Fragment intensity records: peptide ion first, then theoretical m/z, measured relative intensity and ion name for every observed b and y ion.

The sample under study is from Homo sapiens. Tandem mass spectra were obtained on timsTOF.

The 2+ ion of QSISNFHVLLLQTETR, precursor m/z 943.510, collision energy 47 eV
416.214 : 10000 = b4
506.257 : 7954 = y4
634.315 : 5781 = y5
747.400 : 6504 = y6
814.384 : 5303 = b7
973.568 : 6865 = y8
1072.636 : 6387 = y9
1470.806 : 2169 = y12

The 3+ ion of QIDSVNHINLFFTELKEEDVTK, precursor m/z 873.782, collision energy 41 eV
248.160 : 4880 = y2
347.229 : 6719 = y3
444.209 : 3760 = b4
462.256 : 8560 = y4
511.257 : 10000 = b9^2
543.277 : 1680 = b5
545.785 : 5200 = y9^2
567.799 : 5518 = b10^2
591.298 : 4561 = y5
596.309 : 7842 = y10^2
641.333 : 6479 = b11^2
657.320 : 720 = b6
720.341 : 6880 = y6
794.379 : 2881 = b7
848.436 : 4241 = y7
856.941 : 6079 = y14^2
907.463 : 720 = b8
961.520 : 2400 = y8
982.012 : 3279 = y16^2
1039.034 : 6079 = y17^2
1079.544 : 6318 = b18^2
1090.563 : 2480 = y9
1134.590 : 3840 = b10
1186.592 : 5361 = b20^2
1189.597 : 4241 = y20^2
1191.610 : 6479 = y10
1338.679 : 4800 = y11
1428.727 : 2959 = b12
1485.747 : 5039 = y12

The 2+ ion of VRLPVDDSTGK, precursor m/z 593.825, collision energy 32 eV
256.177 : 5903 = b2
305.182 : 9712 = y3
369.261 : 8286 = b3
392.214 : 4570 = y4
507.241 : 857 = y5
565.382 : 7236 = b5
622.268 : 4856 = y6
680.409 : 10000 = b6
721.336 : 5620 = y7
795.436 : 7715 = b7
818.389 : 5430 = y8
882.468 : 8379 = b8
931.473 : 5903 = y9
983.516 : 4570 = b9

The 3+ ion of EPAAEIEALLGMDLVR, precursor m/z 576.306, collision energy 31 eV
274.187 : 10000 = y2
502.298 : 5508 = y4
611.304 : 5796 = b6
633.339 : 4348 = y5
690.360 : 3696 = y6
803.444 : 3479 = y7
811.383 : 4421 = b8
924.467 : 3550 = b9

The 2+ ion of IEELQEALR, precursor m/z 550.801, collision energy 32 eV
359.240 : 3374 = y3
372.177 : 4136 = b3
485.261 : 964 = b4
488.283 : 2208 = y4
616.341 : 3093 = y5
729.425 : 10000 = y6
858.468 : 4297 = y7
987.511 : 2129 = y8

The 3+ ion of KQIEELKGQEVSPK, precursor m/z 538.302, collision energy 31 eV
244.166 : 3779 = y2
331.198 : 3271 = y3
370.245 : 3962 = b3
430.266 : 2949 = y4
436.745 : 6636 = y8^2
493.287 : 2166 = y9^2
499.287 : 7051 = b4
527.798 : 3594 = b9^2
559.309 : 3318 = y5
622.330 : 2903 = y11^2
628.330 : 5024 = b5
678.872 : 3135 = y12^2
685.370 : 4194 = b12^2
687.367 : 1936 = y6
733.896 : 3687 = b13^2
741.414 : 2810 = b6
742.901 : 10000 = y13^2
744.389 : 7788 = y7
869.509 : 3872 = b7
872.484 : 4285 = y8
926.531 : 1290 = b8
985.568 : 4517 = y9
1114.610 : 5205 = y10

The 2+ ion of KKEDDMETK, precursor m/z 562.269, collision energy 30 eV
257.197 : 479 = b2
501.267 : 2874 = b4
508.244 : 2500 = y4
616.294 : 5215 = b5
623.271 : 10000 = y5
738.297 : 2607 = y6
747.334 : 3777 = b6
867.340 : 3669 = y7
876.377 : 2288 = b7
977.424 : 1223 = b8
995.435 : 1968 = y8